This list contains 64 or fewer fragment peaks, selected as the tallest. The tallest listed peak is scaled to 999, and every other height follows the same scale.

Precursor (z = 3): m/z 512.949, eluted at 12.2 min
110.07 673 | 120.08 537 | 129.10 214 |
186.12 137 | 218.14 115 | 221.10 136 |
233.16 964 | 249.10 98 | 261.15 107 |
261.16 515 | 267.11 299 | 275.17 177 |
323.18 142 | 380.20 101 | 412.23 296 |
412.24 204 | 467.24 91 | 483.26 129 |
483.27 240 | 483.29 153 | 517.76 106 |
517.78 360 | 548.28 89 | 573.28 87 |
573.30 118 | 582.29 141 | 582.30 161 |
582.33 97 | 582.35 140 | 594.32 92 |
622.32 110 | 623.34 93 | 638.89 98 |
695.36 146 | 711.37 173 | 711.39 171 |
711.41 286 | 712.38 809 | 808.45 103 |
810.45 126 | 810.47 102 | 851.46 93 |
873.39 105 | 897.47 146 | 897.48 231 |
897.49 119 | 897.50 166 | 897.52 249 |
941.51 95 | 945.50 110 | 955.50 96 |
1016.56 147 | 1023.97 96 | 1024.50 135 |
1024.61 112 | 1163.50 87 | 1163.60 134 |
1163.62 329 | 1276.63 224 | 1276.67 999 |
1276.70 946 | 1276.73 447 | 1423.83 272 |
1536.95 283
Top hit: LFIEHSVEVAHGKA
How sure: almost certain, 99%
Competing matches: none
Mods: none
Share of listed intensity explained: 48%
Bond coverage: 11 of 13
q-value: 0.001
Protein's organism: Homo sapiens
Peak labels: H immonium = 110.07 | int. GK = 186.12 | a2 = 233.16 | int. EH-H2O = 249.10 | b2 = 261.16 | int. EH = 267.11 | y3 = 275.17 | int. IEH = 380.20 | y4 = 412.23 | y5 = 483.26 | y10(2+) = 517.78 | y11-H2O(2+) = 573.28 | y11(2+) = 582.29 | y6 = 582.33 | b5-H2O = 622.32 | y7 = 711.39 | y13(2+) = 712.38 | b7-H2O = 808.45 | y8 = 810.45 | y9 = 897.48 | b8 = 955.50 | y10-H2O = 1016.56 | y11 = 1163.60 | y12 = 1276.67

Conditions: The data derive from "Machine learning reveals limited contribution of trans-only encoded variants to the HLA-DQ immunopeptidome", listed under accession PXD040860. Species of origin: Homo sapiens. Sample details: run type: fraction series; strain: IHW09075; material: HLA-homozygous B lymphoblastoid cells; medium: RPMI with 15% fetal bovine serum and sodium pyruvate; extract: HLA-DQ-bound peptides (SPVL3 antibody affinity eluate); fraction: RP-HPLC fraction 20. Was there a digestion step? No, the peptides were measured without protease treatment. Spectra from TripleTOF 5600.